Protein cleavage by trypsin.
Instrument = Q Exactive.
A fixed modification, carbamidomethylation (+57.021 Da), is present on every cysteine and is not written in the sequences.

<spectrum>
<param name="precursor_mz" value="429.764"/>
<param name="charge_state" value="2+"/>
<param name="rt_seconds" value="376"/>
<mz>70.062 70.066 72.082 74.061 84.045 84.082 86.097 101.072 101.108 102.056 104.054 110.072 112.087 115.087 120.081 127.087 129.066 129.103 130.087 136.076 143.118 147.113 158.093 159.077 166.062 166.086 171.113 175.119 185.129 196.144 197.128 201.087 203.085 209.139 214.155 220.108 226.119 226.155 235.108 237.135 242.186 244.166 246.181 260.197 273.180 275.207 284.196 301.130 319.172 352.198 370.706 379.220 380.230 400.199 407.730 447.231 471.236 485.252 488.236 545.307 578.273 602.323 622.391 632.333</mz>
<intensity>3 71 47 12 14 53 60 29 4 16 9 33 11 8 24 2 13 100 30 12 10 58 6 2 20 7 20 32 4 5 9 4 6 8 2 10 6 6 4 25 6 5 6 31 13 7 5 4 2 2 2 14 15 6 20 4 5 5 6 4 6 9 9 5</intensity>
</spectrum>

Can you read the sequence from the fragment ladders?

Charge 2+ and m/z 429.764 put the neutral mass of the precursor at 857.513 Da.

y ladder from the C-terminus, baseline water + proton = 19.018:
y1 147.113: +128.095 = K
y2 275.207: +128.094 = K
y(n) 622.391: +347.184 = an unassigned stretch
Mass difference, last y ion to MH+: 236.13 = possibly H + V (order not shown)

Take a proton (1.007) as the start and read the b series from the N-terminus:
b2 237.135: +236.128 = possibly H + V (order not shown)
b3 400.199: +163.064 = Y
b4 471.236: +71.037 = A
The last b ion falls 369.27 short of MH+ minus water, which corresponds to an unassigned stretch

From b 471.236, y 275.207 and the neutral mass: 113.09 = L/I

Together the steps give <236.128>YALKK, with each open stretch written as its mass. Leu and Ile weigh the same, so both are written L.

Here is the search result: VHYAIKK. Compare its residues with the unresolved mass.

Gap 236.128 -> VH (236.127)
The whole peptide comes to 857.512 Da, against 857.513 measured.

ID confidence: firm, 99%
Fragment assignments:
72.082: immonium V
84.082: immonium K-NH3
86.097: immonium L/I
101.108: immonium K
110.072: immonium H
129.103: y1-H2O
130.087: y1-NH3
136.076: immonium Y
147.113: y1
209.139: a2
237.135: b2
275.207: y2
380.230: y6++
400.199: b3
471.236: b4
485.252: int. HYAI
622.391: y5